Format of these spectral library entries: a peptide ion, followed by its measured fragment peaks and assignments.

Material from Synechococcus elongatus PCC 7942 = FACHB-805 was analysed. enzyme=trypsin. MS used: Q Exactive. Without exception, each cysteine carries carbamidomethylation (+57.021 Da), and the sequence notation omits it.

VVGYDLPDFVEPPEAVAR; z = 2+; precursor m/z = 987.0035
1554.7675	4.9 [y14]
1440.7478	6.9 [y13 M+1]
1439.7395	6.7 [y13]
1326.6677	88.4 [y12]
1229.6042	7.5 [y11]
1114.5880	21.8 [y10]
967.5185	12.2 [y9]
868.4510	21.5 [y8]
739.4087	100.0 [y7]
722.3798	12.6 [y7-NH3]
642.3548	4.6 [y6]
619.3448	4.6
588.2652	6.2 [internal PDFVE]
548.2723	11.3
534.2539	7.1 [b5]
520.2765	13.4
494.2592	6.8 [internal PPEAV]
489.2337	6.6 [internal YDLP]
488.2494	4.8
459.2228	7.2 [internal PDFV]
449.2023	11.3 [internal GYDL]
447.2273	19.9
435.1865	17.2 [internal VGYD]
431.2278	5.2
421.2076	7.2
417.1761	4.6
416.2612	12.8 [y4]
395.1911	5.3 [internal PPEA]
388.2197	6.1
385.2077	6.3
360.1553	14.7 [internal PDF]
358.1789	5.8
347.1595	5.1
336.1190	33.1 [internal GYD]
328.1858	10.5
279.0969	3.0 [internal YD]
256.1649	13.3 [b3]
246.1556	5.5 [y2]
245.0953	14.2
239.2113	7.2
229.1186	11.1 [internal DL]
221.0920	11.6 [internal GY]
213.1597	12.8
213.0868	14.5 [internal PD]
201.1229	6.4 [internal DL-CO]
199.1440	22.4 [b2]
199.1077	4.9
193.0970	10.9 [internal GY-CO]
185.1647	6.6
181.0968	8.2
175.1188	13.3 [y1]
171.1490	29.8 [a2]
169.0970	7.9
136.0755	19.1 [Y immonium]
120.0809	12.4 [F immonium]
Confidence in the match: high

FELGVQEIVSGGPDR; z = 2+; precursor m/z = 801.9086
1326.6951	12.0 [y13]
1262.6738	15.2
1213.6156	29.8 [y12]
1161.6266	17.6
1156.5878	7.3 [y11]
1057.5262	48.5 [y10]
1040.5018	16.0 [y10-NH3]
998.5616	92.1
929.4678	28.3 [y9]
846.4776	5.8
788.4232	9.2
701.3889	6.0
687.3412	33.2 [y7]
588.2723	35.9 [y6]
586.3666	21.9
527.2809	5.8
501.2399	16.9 [y5]
499.7839	5.7
475.2165	5.8
447.2222	8.1 [b4]
425.2398	10.0
413.2025	6.6
399.2236	6.6 [internal ELGV]
370.1732	6.5 [y3-NH3]
354.1646	7.0
346.1754	6.5
342.2015	8.8 [internal EIV]
331.1643	7.6
326.1714	11.3
308.1604	5.9
300.1553	10.2 [internal ELG]
285.1553	6.5 [internal GVQ]
277.1180	65.6 [b2]
265.1180	8.6
259.0923	6.2
258.1082	13.1 [internal QE]
249.1230	58.3 [a2]
237.1230	8.4
235.1437	5.9
229.1181	63.4
228.1338	8.6 [internal VQ]
225.1231	8.3
221.1284	14.1
215.1389	17.4
213.0865	5.8 [internal PD]
211.1438	5.7
201.1232	28.5
199.1076	9.0
197.1280	9.8
183.1491	10.4
175.1188	46.2 [y1]
171.1126	12.5 [internal LG]
159.0913	7.8
157.0968	7.1 [internal GV]
138.0548	12.4
136.0755	31.1
129.1022	8.6 [internal GV-CO]
126.0548	6.2
120.0809	100.0 [F immonium]
116.0707	6.3
111.9800	6.4
110.0715	7.2
102.0553	10.2 [E immonium]
101.0713	12.8 [Q immonium]
Confidence in the match: high

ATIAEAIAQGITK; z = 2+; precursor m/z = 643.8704
1069.6522	5.6
1008.5151	11.5
1001.5604	18.3 [y10]
984.5605	7.8
956.5641	5.1
930.5259	16.5 [y9]
913.5227	5.3
845.4540	11.5
844.4497	7.6
824.4268	8.0
801.4815	16.8 [y8]
730.4448	12.6 [y7]
716.4111	20.6
715.4094	13.0
617.3610	27.2 [y6]
600.3450	6.7
546.3245	6.9 [y5]
531.2884	20.1
529.2956	7.1 [y5-NH3]
418.2654	16.9 [y4]
385.2079	6.8 [internal IAEA]
364.1502	8.0
361.1826	5.6
357.2129	9.2 [b4]
345.2240	7.3
314.1708	7.6 [internal IAE]
299.1709	5.6 [internal QGI]
293.1127	18.4
286.1759	12.4 [b3]
283.1437	5.2
277.1180	14.1
272.1605	6.1 [internal GIT]
272.1236	9.6 [internal AEA]
268.1653	35.4 [b3-H2O]
265.1179	9.9
259.1075	5.7
257.1241	8.7 [internal AQG]
249.1231	42.6
248.1602	19.7 [y2]
246.1558	65.3
242.1495	7.3
231.1127	16.9
215.1390	12.1
201.0868	18.7
200.1029	8.8
197.1283	6.2
191.1027	5.8
187.1440	12.8
185.1283	17.3
175.1188	23.1
173.0920	22.3 [b2]
171.1127	7.4
158.0923	9.5
157.1334	10.9
155.0814	11.0 [b2-H2O]
147.1127	9.2 [y1]
145.0971	10.8 [a2]
136.0756	100.0
129.1023	10.5 [y1-H2O]
120.0809	33.3
110.0716	5.6
102.0553	12.3 [E immonium]
101.0713	6.2 [Q immonium]
100.0760	6.1
Confidence in the match: high